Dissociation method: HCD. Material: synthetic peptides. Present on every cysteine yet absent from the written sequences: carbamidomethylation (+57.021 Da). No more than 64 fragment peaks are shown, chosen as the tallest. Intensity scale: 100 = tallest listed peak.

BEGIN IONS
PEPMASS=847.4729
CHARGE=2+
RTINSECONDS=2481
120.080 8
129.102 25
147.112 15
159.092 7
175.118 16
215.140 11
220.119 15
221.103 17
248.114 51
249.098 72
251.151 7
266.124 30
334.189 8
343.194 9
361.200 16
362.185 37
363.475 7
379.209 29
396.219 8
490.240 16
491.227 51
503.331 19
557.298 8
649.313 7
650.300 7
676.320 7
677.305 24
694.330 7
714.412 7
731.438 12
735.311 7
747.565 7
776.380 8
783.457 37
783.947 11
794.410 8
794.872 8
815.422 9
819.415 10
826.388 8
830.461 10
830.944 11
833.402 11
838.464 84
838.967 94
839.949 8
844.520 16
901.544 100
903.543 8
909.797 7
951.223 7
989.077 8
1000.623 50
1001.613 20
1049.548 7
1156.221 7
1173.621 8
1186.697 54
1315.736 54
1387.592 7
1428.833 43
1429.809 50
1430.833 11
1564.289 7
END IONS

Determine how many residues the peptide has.
Its length is 14 residues.

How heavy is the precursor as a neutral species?
Applying (m/z − 1.00728) × 2 yields 1692.931 Da.

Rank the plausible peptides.
1. QHLEWVGLVESKIR (prob. 0.99)

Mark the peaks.
901.544: y8
838.967: prec-NH3^2
838.464: prec-H2O^2
249.098: b2-NH3
1186.697: y10
1315.736: y11
248.114: b2-H2O
491.227: b4-NH3
1000.623: y9
1428.833: y12
362.185: b3-NH3
783.457: y13^2
266.124: b2
379.209: b3
677.305: b5-NH3
503.331: y4
844.520: y7
175.118: y1
490.240: b4-H2O
361.200: b3-H2O
731.438: y6
833.402: b7-NH3
776.380: b6-NH3
1173.621: b10-H2O
251.151: HL internal
676.320: b5-H2O
694.330: b5
159.092: immonium W
714.412: y6-NH3